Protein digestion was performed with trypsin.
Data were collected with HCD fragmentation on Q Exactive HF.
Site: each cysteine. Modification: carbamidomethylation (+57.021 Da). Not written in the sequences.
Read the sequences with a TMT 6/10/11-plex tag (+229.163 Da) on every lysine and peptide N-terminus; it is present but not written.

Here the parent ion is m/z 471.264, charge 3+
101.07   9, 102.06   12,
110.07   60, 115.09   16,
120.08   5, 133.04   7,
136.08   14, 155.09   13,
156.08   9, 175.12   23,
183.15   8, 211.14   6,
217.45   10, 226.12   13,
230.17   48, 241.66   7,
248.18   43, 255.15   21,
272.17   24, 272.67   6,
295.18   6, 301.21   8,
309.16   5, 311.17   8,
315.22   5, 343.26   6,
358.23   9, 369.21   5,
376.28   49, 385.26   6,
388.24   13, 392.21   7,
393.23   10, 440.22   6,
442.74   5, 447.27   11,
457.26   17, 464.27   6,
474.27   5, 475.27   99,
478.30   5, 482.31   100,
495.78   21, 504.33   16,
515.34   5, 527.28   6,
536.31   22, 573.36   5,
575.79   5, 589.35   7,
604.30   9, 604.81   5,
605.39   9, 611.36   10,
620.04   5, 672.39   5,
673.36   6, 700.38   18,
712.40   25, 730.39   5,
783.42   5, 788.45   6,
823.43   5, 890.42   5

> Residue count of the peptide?
Number of residues: 11.

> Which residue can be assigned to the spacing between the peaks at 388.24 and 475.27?
The spacing of 87.03 matches serine (S), whose residue mass is 87.03.

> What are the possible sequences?
1. ASSPQTEPLPR, 0.99

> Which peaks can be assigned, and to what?
101.07 [imm. Q] | 102.06 [imm. E] | 175.12 [y1] | 183.15 [int. PL-28] | 211.14 [int. PL] | 226.12 [int. PQ] | 230.17 [whole tag] | 241.66 [y4(2+)] | 255.15 [y2-17] | 272.17 [y2] | 301.21 [b1] | 385.26 [y3] | 388.24 [b2] | 447.27 [a3] | 457.26 [b3-18] | 475.27 [b3] | 482.31 [y4] | 611.36 [y5] | 672.39 [a5] | 700.38 [b5] | 712.40 [y6] | 783.42 [b6-18] | 823.43 [y7-17]

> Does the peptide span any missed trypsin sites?
No.

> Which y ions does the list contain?
y1, y2, y3, y4, y5 and y6.

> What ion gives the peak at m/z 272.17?
m/z 272.17 is y2: the last 2 residues (PR), charge 1+.